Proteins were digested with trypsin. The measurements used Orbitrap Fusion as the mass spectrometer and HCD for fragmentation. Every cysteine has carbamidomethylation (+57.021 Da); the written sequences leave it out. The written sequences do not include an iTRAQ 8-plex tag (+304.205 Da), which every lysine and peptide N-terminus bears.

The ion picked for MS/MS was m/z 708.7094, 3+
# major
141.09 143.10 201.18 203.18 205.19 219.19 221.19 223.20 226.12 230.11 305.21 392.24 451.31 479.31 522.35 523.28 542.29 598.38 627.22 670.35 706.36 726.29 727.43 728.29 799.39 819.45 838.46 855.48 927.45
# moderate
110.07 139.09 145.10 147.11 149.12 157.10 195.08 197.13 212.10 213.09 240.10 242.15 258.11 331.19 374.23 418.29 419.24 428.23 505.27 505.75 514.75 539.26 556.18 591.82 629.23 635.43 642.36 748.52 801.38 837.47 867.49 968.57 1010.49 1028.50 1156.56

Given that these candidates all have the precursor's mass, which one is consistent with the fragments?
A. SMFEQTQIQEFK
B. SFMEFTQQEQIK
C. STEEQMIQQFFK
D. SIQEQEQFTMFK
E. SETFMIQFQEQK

Chosen: A (SMFEQTQIQEFK). b and y ion matches: 12 for A, 4 for B, 4 for C, 3 for D and 2 for E.

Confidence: 0.99
Fragment matches:
mz,ion
451.31,y1
799.39,b4
598.38,y2
670.35,b3
523.28,b2
927.45,b5
727.43,y3
392.24,b1
855.48,y4
838.46,y4-NH3
1156.56,b7
642.36,a3
1010.49,b6-H2O
968.57,y5
419.24,y4-H2O++
505.27,b2-H2O
1028.50,b6
837.47,y4-H2O